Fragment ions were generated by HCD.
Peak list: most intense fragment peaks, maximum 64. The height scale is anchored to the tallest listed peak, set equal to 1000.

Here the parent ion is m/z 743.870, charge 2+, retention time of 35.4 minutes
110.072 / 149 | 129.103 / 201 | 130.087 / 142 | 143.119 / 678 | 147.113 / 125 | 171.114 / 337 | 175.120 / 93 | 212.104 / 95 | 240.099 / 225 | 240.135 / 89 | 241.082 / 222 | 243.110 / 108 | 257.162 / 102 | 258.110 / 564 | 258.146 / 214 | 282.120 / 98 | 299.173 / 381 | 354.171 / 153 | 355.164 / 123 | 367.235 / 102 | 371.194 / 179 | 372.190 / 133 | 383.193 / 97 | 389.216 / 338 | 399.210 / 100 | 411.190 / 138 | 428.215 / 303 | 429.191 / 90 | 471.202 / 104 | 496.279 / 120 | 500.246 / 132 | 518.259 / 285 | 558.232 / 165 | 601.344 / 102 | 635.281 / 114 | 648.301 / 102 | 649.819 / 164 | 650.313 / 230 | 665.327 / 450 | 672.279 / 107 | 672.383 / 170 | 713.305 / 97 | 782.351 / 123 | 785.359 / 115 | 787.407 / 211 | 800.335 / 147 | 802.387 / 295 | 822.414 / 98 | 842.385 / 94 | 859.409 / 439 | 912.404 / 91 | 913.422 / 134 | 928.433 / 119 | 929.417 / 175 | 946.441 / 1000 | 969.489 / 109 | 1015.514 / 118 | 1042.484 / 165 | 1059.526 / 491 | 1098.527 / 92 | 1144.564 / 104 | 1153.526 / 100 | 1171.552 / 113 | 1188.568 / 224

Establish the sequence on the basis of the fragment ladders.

The precursor ion at m/z 743.870 carries charge 2+, so its neutral mass is 1485.725 Da.

We read the y series from the C-terminus, starting from water plus a proton (19.018):
y1 147.113: +128.095 = K
y3 389.216: +242.103 = a gap, perhaps N + Q
y4 518.259: +129.043 = E
y5 665.327: +147.068 = F
y6 802.387: +137.060 = H
y7 859.409: +57.022 = G
y8 946.441: +87.032 = S
y9 1059.526: +113.085 = L/I
y10 1188.568: +129.042 = E
Subtract the last y ion from the whole peptide (MH+): 298.16 = an open gap

From the N-terminus, the b series, with one proton (1.007) as its origin:
b2 171.114: +170.107 = a gap, perhaps A + V, or G + L/I
b3 299.173: +128.059 = Q
b4 428.215: +129.042 = E
b ion 822.414: +394.199 = an open gap
b ion 969.489: +147.075 = F
b ion 1098.527: +129.038 = E
Difference between MH+ less water and the last b ion: 370.20 = an open gap

Together the steps give [170.107 Da]QELSGHFE[242.103 Da]K, with each open stretch written as its mass. L stands for leucine or isoleucine, which have the same mass.

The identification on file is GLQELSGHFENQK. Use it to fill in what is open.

The gap of 170.107 is GL, calculated 170.106.
The gap of 242.103 is NQ, calculated 242.102.
Whole peptide: calculated 1485.721 Da, measured 1485.725.

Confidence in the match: 99%
Fragment matches: y8 at 946.441, a2 at 143.119, int QE at 258.110, y9 at 1059.526, y5 at 665.327, y7 at 859.409, b3 at 299.173, y3 at 389.216, b2 at 171.114, b4 at 428.215, y6 at 802.387, y4 at 518.259, int QE-H2O at 240.099, y10 at 1188.568, y2-NH3 at 258.146, y1-H2O at 129.103, int LQE at 371.194, y8-NH3 at 929.417, imm H at 110.072, y1-NH3 at 130.087, b4-NH3 at 411.190, y3-NH3 at 372.190, y4-H2O at 500.246, y1 at 147.113, y8-H2O at 928.433, y6-NH3 at 785.359, y10-NH3 at 1171.552, b9 at 969.489, int NQ at 243.110, int GHFE at 471.202, y5-NH3 at 648.301, y2-H2O at 257.162, b8 at 822.414, int SGH at 282.120, y7-NH3 at 842.385, b10 at 1098.527, int SGHF at 429.191